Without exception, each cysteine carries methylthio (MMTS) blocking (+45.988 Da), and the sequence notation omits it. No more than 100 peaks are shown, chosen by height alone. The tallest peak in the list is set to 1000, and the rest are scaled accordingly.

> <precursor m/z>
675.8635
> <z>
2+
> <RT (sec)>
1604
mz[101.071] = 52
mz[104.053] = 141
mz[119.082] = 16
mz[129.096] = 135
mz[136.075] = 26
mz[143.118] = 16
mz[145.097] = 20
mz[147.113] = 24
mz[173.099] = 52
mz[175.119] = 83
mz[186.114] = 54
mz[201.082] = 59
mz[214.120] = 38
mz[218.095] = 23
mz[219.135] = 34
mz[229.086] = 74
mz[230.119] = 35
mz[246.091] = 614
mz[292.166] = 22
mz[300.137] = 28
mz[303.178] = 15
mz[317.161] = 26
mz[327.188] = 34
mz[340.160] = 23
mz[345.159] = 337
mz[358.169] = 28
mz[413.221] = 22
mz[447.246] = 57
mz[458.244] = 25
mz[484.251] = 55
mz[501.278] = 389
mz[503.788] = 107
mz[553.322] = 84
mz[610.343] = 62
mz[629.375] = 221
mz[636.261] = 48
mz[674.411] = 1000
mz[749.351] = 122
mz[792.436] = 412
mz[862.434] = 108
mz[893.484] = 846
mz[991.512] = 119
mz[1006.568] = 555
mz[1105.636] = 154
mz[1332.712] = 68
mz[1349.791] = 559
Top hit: MNVLTYKPTQR
ID confidence: very strong
Not ruled out: none close
Molecular formula: C59H99N17O17S | Mass error: -0.1 ppm | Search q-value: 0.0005 | Protein match: Zona pellucida sperm-binding protein 3-like (ZP3, A0AAD8D2L1) | Protein positions: 93-103 | Observed mass: 1349.712 Da | Peptide ends: one end was not made by the enzyme | Stretches of unproven order: P8-T9
Peak identities:
y1	175.119
y2	303.178
y4	501.278
y5	629.375
y6	792.436
y7	893.484
y7++	447.246
y8	1006.568
y8++	503.788
y9	1105.636
y9++	553.322
y10++	610.343
b2	246.091
b3	345.159
b4	458.244
y4-NH3	484.251
a2	218.095
a3	317.161
NV internal	214.120
YK internal	292.166
imm. Q	101.071
imm. M	104.053
imm. Y	136.075

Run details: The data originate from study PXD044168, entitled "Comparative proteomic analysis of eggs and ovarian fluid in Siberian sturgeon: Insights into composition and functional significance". Species of origin: Acipenser baerii. Peptides were generated by digestion with trypsin. MS instrument: Orbitrap Exploris 480.